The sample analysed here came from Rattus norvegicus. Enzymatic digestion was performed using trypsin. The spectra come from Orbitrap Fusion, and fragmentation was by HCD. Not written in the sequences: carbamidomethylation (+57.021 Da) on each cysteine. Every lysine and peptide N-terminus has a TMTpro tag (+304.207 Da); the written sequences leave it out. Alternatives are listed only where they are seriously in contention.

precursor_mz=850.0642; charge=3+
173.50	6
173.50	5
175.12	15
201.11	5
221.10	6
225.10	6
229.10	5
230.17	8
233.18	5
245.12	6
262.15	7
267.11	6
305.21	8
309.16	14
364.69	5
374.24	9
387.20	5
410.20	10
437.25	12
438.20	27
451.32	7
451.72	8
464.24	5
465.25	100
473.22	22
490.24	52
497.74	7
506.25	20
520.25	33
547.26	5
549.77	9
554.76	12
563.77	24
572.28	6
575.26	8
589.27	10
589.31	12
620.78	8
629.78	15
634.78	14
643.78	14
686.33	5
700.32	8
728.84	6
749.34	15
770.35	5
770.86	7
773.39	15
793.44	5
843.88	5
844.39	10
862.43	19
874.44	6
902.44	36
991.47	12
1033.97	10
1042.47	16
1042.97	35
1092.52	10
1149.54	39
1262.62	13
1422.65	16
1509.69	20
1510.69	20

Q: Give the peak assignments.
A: {"y1 +R": 175.12, "y2 +S": 262.15, "y4 +PM": 490.24, "y5 +V": 589.31, "y6 +C": 749.34, "y7 +L": 862.43, "y8 +E": 991.47, "y9 +T": 1092.52, "y10 +G": 1149.54, "y11 +L": 1262.62, "y12 +C": 1422.65, "y13 +S": 1509.69, "y18^2": 1042.47, "b1 +C": 465.25, "b4 +PPN": 773.39, "b5 +E": 902.44, "b6^2 +H": 520.25, "b7^2 +S": 563.77, "b8^2 +C": 643.78, "b9^2 +L": 700.32, "b10^2 +G": 728.84, "b12^2 +TE": 843.88, "y2-NH3": 245.12, "y4-NH3": 473.22, "y5-NH3": 572.28, "y18-NH3^2": 1033.97, "b7-H2O^2": 554.76, "b8-H2O^2": 634.78, "b11-H2O^2": 770.35, "a1": 437.25, "a5": 874.44, "precursor-NH3^3": 844.39, "internal PM-CO": 201.11, "internal HS": 225.10, "internal PM": 229.10, "internal EH": 267.11, "internal PPN": 309.16, "internal PPNE": 438.20, "internal PPNEH": 575.26, "tag ion": 305.21, "b11-H2O^2 13C": 770.86, "y18^2 13C": 1042.97, "y13 13C": 1510.69}

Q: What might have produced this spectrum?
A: CPPNEHSCLGTELCVPMSR
Confidence: very strong

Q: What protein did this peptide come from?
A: Prolow-density lipoprotein receptor-related protein 1 (Lrp1, G3V928), residues 73 to 91.